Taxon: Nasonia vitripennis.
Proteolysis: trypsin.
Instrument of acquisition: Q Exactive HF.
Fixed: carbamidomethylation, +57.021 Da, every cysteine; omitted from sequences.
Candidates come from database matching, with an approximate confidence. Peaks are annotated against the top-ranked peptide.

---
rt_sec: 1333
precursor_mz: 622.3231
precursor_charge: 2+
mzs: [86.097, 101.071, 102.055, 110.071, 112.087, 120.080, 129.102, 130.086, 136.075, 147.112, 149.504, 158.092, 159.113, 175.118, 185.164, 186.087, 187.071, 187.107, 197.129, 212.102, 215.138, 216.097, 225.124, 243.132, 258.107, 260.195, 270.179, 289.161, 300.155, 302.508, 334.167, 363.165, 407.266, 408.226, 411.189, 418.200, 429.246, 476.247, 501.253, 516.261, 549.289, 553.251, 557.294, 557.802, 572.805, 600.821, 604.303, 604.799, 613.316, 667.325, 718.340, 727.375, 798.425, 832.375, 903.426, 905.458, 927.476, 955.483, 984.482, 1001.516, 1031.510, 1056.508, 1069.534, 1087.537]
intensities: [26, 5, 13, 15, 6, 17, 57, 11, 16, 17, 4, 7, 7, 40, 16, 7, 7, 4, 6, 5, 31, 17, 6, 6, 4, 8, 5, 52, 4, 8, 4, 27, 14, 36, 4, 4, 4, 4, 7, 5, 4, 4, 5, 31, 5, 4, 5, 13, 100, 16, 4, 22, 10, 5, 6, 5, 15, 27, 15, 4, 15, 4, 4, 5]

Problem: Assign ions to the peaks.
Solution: 175.118 (y1), 289.161 (y2), 418.200 (y3), 408.226 (y7^2+), 1001.516 (y9), 501.253 (y9^2+), 557.802 (y10^2+), 243.132 (b2), 300.155 (b3), 955.483 (b9), 1069.534 (b10), 158.092 (y1-17), 727.375 (y6-17), 798.425 (y7-17), 927.476 (y8-17), 984.482 (y9-17), 549.289 (y10-17^2+), 225.124 (b2-18), 411.189 (b4-18), 102.055 (a1), 215.138 (a2), 613.316 (precursor-18^2+), 187.071 (internal GE), 258.107 (internal GEA), 86.097 (immonium L/I), 112.087 (immonium R-17)

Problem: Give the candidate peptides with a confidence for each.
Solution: ELGEAGLRENR
Conf.: firm, 99%
Close rivals: n/a